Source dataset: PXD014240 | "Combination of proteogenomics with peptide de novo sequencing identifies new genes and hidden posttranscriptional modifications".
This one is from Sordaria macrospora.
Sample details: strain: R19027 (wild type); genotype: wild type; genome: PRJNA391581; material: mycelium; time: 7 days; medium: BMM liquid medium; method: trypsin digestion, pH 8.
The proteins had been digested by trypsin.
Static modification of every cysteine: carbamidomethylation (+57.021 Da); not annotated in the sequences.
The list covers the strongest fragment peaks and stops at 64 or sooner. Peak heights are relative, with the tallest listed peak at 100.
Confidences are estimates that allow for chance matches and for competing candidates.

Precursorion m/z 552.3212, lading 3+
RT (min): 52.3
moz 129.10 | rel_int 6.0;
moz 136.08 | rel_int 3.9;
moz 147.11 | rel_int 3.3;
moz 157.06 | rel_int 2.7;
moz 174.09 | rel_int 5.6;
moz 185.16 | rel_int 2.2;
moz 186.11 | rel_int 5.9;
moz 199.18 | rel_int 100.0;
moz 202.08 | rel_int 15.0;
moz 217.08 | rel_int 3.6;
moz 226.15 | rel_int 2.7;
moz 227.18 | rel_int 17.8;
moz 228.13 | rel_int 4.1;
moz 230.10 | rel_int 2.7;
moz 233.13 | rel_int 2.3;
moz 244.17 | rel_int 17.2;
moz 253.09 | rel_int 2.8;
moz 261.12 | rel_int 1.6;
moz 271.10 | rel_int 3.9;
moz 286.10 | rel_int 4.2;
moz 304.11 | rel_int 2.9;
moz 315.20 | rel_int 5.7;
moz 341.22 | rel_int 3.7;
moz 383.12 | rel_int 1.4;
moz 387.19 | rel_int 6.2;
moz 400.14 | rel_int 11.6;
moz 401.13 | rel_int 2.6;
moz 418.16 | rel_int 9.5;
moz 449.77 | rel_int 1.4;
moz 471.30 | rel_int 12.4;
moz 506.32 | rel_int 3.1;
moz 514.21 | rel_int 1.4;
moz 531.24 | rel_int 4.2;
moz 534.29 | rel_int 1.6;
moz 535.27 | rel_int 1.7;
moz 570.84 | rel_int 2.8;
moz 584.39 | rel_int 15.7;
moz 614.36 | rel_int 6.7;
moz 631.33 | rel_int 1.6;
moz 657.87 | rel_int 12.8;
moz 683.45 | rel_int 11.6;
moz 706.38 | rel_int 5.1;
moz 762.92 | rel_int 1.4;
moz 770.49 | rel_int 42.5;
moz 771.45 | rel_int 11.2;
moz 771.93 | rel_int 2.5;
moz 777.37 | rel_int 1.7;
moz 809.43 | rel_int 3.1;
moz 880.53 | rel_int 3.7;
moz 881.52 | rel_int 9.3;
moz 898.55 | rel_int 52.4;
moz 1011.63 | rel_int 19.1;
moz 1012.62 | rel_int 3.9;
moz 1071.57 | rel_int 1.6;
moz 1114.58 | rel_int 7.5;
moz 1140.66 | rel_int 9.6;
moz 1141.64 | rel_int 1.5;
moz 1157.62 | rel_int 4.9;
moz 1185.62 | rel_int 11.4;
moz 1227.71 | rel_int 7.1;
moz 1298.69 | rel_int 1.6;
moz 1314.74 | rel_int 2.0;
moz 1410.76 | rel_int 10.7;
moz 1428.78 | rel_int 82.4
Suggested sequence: LINSSEIQSVLRAPK
Conf.: 0.99
Elemental formula: C72H127N21O23
Mass error: +0.2 ppm
Explained intensity: 82%
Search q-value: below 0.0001
Protein: Large ribosomal subunit protein uL4 C-terminal domain-containing protein (SMACR_02606, A0A8S9A057)
Protein positions: 288-302
Observed mass: 1653.942 Da
Labelled peaks:
129.10  y1-H2O+
147.11  y1+
174.09  internal NS-CO
199.18  a2+
202.08  internal NS
217.08  internal SE
226.15  y2-H2O+
227.18  b2+
228.13  internal IN
244.17  y2+
286.10  internal SSE-H2O
304.11  internal SSE
315.20  y3+
341.22  b3+
418.16  internal NSSE
449.77  y8++
471.30  y4+
506.32  y9++
570.84  y10++
584.39  y5+
614.36  y11++
657.87  y12++
683.45  y6+
706.38  y13-NH3++
762.92  y14-NH3++
770.49  y7+
880.53  y8-H2O+
881.52  y8-NH3+
898.55  y8+
1011.63  y9+
1071.57  b10+
1140.66  y10+
1227.71  y11+
1314.74  y12+
1410.76  y13-H2O+
1428.78  y13+